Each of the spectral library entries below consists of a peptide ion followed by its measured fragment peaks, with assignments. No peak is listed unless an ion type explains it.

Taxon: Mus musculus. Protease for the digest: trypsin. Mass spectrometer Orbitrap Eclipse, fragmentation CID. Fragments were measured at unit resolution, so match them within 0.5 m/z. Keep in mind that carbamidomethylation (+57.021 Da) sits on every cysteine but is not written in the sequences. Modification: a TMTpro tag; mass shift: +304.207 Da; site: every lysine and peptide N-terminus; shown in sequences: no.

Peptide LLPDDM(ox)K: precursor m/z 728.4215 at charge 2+
418.42 44 b1
451.23 61 y1
452.21 22 y1 isotope
531.40 100 b2
598.26 38 y2
719.31 60 p-H2O++
743.44 31 b4
858.29 60 b5
925.55 98 y5
Certainty: 0.95

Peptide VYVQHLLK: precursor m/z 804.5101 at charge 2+
376.30 31 a1
434.33 22 y1-NH3
451.44 88 y1
564.42 61 y2
565.40 17 y2 isotope
567.17 25 b2
666.37 27 b3
677.59 48 y3
776.53 81 b4-H2O
814.43 37 y4
942.52 16 y5
1041.82 30 y6
1044.65 58 b6
1157.89 100 b7
1204.81 59 y7
Certainty: 0.99

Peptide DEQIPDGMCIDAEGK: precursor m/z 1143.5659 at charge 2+
420.15 11 b1
508.42 8 y2
637.49 9 y3
677.35 30 b3
708.18 9 y4
762.32 7 a4
790.45 72 b4
823.37 12 y5
1002.49 65 b6
1003.57 4 b6 isotope
1059.74 4 b7
1079.54 4 y7-NH3
1096.81 17 y7
1190.58 11 b8
1284.67 82 y9
1350.49 4 b9
1399.72 4 y10
1463.76 7 b10
1464.66 4 b10 isotope
1478.63 5 y11-H2O
1496.69 100 y11
1497.76 26 y11 isotope
1578.64 28 b11
1579.68 6 b11 isotope
1609.74 11 y12
1649.85 10 b12
1778.70 13 b13
1835.76 4 b14
1848.92 3 y14-H2O
1866.94 8 y14
Certainty: 0.99

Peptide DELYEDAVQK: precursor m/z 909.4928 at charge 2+
420.10 21 b1
434.39 8 y1-NH3
451.26 26 y1
549.29 17 b2
579.37 36 y2
662.29 23 b3
678.49 18 y3
749.43 63 y4
825.37 15 b4
864.41 30 y5
900.56 14 p-H2O++
954.46 25 b5
993.65 17 y6
1069.50 100 b6
1070.38 10 b6 isotope
1140.65 32 b7
1156.64 35 y7
1239.69 85 b8
1240.69 20 b8 isotope
1367.78 48 b9
1398.71 26 y9
Certainty: 0.99